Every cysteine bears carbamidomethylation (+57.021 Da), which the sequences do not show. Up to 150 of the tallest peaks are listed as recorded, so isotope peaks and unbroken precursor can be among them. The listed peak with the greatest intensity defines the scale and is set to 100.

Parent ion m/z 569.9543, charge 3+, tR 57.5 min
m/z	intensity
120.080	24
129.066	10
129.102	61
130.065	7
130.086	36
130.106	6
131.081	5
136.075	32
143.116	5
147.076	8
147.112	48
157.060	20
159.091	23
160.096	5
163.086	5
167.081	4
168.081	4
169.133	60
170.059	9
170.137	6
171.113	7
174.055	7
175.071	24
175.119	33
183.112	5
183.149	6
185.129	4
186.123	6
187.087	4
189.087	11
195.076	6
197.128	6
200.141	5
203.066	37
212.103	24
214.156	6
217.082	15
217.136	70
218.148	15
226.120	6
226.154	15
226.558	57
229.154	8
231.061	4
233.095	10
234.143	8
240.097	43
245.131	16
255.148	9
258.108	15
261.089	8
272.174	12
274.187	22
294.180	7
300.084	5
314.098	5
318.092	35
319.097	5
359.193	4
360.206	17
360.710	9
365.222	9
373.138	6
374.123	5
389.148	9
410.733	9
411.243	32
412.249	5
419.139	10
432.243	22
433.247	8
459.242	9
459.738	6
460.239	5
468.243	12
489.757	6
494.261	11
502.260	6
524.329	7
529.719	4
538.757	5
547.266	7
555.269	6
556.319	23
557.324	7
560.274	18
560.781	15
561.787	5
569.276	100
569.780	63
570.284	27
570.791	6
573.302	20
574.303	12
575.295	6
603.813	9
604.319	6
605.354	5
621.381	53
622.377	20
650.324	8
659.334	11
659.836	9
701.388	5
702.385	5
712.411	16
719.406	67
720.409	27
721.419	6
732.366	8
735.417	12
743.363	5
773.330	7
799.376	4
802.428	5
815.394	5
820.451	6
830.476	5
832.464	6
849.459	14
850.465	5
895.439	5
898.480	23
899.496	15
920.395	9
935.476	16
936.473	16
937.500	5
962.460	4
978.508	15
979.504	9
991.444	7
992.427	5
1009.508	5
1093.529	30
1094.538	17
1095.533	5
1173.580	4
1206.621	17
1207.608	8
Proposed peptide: IMEQLDENNPLHVR
P(correct): 99%
Formula: C72H118N22O24S | Error: +0.0 ppm | Share of listed intensity explained: 21% | Precursor neutral mass: 1706.841 Da | Residues the ladder does not order: I1-M2, E3-Q4
Marked peaks: 175.119 (y1) | 217.136 (a2) | 245.131 (b2) | 274.187 (y2) | 389.148 (MEQ internal) | 411.243 (y3) | 412.249 (y3+i) | 489.757 (y8^2) | 524.329 (y4) | 538.757 (y9-NH3^2) | 547.266 (y9^2) | 603.813 (y10^2) | 604.319 (y10^2+i) | 621.381 (y5) | 659.334 (y11-NH3^2) | 659.836 (y11-NH3^2+i) | 732.366 (y12^2) | 735.417 (y6) | 849.459 (y7) | 850.465 (y7+i) | 978.508 (y8) | 979.504 (y8+i) | 1093.529 (y9) | 1094.538 (y9+i) | 1095.533 (y9+2i) | 1206.621 (y10)

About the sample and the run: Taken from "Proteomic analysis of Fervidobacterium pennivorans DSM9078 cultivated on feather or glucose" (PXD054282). The sample material stems from Fervidobacterium pennivorans DSM 9078. Experimental condition: strain: DSM 9078; genome: CP003260. The proteins underwent trypsin digestion. Instrument for these spectra: Orbitrap Exploris 480.